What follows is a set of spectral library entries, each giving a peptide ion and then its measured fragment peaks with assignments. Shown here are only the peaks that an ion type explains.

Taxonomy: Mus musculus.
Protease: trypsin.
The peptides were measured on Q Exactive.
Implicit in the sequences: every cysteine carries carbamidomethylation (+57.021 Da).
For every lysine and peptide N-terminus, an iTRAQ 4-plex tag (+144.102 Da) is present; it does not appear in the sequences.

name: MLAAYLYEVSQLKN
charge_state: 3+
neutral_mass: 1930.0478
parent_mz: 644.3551
mz: [136.076, 531.308, 694.372, 807.456, 460.271, 405.258, 733.432, 518.342, 666.377, 293.113, 145.109, 388.231, 716.406, 601.380, 629.374, 832.502, 216.098, 1099.562, 970.520, 265.118, 501.315, 276.150, 646.400, 102.055, 201.123, 961.543, 386.288, 503.312, 815.476, 432.276, 779.462, 944.524, 104.053, 514.347, 943.537, 133.061, 692.367, 715.419, 1124.605, 628.390, 315.166, 187.107, 229.118, 101.071, 297.155, 211.108]
y: [999, 948, 871, 485, 335, 306, 264, 214, 193, 151, 131, 127, 120, 119, 107, 101, 81, 68, 66, 64, 64, 61, 57, 56, 55, 53, 49, 46, 42, 41, 36, 34, 34, 31, 31, 27, 26, 24, 23, 22, 22, 21, 20, 20, 17, 17]
label: ["immonium Y", "b4", "b5", "b6", "b3", "y2", "y5", "y3", "a5", "internal YE", "tag ion", "y2-NH3", "y5-NH3", "internal SQLK", "y4-NH3", "y6", "internal SQ", "b8", "b7", "internal YE-CO", "y3-NH3", "b1", "y4", "immonium E", "internal EV-CO", "y7", "internal LK", "a4", "y6-NH3", "a3", "a6", "y7-NH3", "immonium M", "internal QLK", "y7-H2O", "y1", "y10-NH3++", "y5-H2O", "y8", "y4-H2O", "internal VSQ", "internal VS", "internal EV", "immonium Q", "internal VSQ-H2O", "internal EV-H2O"]
Posterior probability: 0.99

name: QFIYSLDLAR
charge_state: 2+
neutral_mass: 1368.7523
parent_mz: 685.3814
mz: [175.119, 120.081, 136.076, 145.108, 359.240, 1097.601, 158.092, 837.445, 273.167, 950.532, 533.320, 420.233, 229.129, 246.156, 101.071, 245.172, 674.383]
y: [999, 643, 506, 446, 340, 263, 258, 211, 208, 139, 129, 119, 113, 106, 103, 70, 62]
label: ["y1", "immonium F", "immonium Y", "tag ion", "y3", "y9", "y1-NH3", "y7", "b1", "y8", "b3", "b2", "y2-NH3", "y2", "immonium Q", "a1", "y6"]
Posterior probability: 0.99

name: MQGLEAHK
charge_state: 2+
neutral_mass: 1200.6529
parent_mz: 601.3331
mz: [291.215, 428.274, 145.108, 499.311, 703.357, 461.230, 798.459, 110.071, 909.493, 774.394, 276.149, 574.314, 546.319, 628.354, 248.154, 404.208, 908.507, 741.439, 926.523, 610.343, 410.263, 592.822, 675.362, 376.213, 883.456, 338.145, 209.103, 911.453, 371.193, 300.155, 686.332, 299.171, 181.108]
y: [999, 775, 577, 475, 399, 350, 315, 273, 244, 239, 238, 234, 213, 193, 185, 129, 94, 87, 75, 72, 59, 56, 50, 45, 45, 45, 41, 36, 36, 29, 29, 29, 28]
label: ["y1", "y2", "tag ion", "y3", "b5", "b3", "y6", "immonium H", "y7-NH3", "b6", "b1", "b4", "a4", "y4", "a1", "b2", "y7-H2O", "y5", "y7", "y4-H2O", "y2-H2O", "prec-NH3++", "a5", "a2", "a7", "internal EAH", "internal AH", "b7", "internal GLEA", "internal GLE", "b5-NH3", "internal QGL", "internal AH-CO"]
Posterior probability: 0.99

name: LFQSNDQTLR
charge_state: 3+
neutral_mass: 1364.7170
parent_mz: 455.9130
mz: [175.119, 145.108, 120.081, 258.193, 389.250, 158.092, 405.261, 288.203, 230.198, 517.312, 533.322, 632.337, 500.284, 112.087, 101.071]
y: [999, 960, 507, 422, 315, 237, 236, 225, 207, 203, 145, 145, 125, 89, 82]
label: ["y1", "tag ion", "immonium F", "b1", "y3", "y1-NH3", "b2", "y2", "a1", "y4", "b3", "y5", "y4-NH3", "immonium R-NH3", "immonium Q"]
Posterior probability: 0.99